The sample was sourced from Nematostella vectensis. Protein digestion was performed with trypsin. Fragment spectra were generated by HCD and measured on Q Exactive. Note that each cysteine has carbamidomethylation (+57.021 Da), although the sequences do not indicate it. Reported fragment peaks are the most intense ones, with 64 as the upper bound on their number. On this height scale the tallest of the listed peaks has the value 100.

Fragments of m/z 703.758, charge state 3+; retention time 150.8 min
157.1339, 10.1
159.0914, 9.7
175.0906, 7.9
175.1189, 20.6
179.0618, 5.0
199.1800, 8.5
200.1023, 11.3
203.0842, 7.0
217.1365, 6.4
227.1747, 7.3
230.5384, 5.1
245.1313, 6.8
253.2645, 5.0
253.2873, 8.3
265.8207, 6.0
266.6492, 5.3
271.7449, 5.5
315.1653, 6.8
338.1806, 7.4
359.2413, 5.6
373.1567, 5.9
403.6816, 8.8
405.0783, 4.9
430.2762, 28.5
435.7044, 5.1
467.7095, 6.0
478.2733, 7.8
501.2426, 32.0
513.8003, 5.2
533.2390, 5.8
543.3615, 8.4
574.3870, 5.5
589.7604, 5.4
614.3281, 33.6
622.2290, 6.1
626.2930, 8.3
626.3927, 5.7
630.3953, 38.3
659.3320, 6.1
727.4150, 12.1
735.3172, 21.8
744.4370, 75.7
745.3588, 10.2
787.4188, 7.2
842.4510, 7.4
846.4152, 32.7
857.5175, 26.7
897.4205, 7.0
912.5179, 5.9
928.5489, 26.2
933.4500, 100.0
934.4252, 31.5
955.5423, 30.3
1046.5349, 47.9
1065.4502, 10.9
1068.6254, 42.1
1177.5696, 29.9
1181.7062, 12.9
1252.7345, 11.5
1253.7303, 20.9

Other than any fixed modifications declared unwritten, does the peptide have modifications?
Modifications to report: none.

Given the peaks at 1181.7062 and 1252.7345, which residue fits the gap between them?
Subtraction gives 71.0283, which matches the residue mass of alanine (A) (71.0371).

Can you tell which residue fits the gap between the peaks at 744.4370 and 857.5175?
Taking the difference yields 113.0805, in agreement with leucine or isoleucine (L/I), residue mass 113.0841.

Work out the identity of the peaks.
175.1189 [y1] | 359.2413 [y3] | 430.2762 [y4] | 543.3615 [y5] | 630.3953 [y6] | 744.4370 [y7] | 857.5175 [y8] | 928.5489 [y9] | 227.1747 [b2] | 955.5423 [b8] | 478.2733 [b8²⁺] | 1068.6254 [b9] | 1181.7062 [b10] | 1252.7345 [b11] | 727.4150 [y7-NH3] | 199.1800 [a2] | 315.1653 [int. INS]

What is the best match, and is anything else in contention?
1) LLAPHFLYLLAINSLALAR (98%)
Probably mixed in: AMSCTAIAQMLSTMLYYR/3 at m/z 704.33, with 203.0842 [b2] | 338.1806 [y2] | 501.2426 [y3] | 614.3281 [y4] | 622.2290 [b6] | 735.3172 [b7] | 846.4152 [y6] | 933.4500 [y7] | 1046.5349 [y8] | 1065.4502 [b10] | 1177.5696 [y9]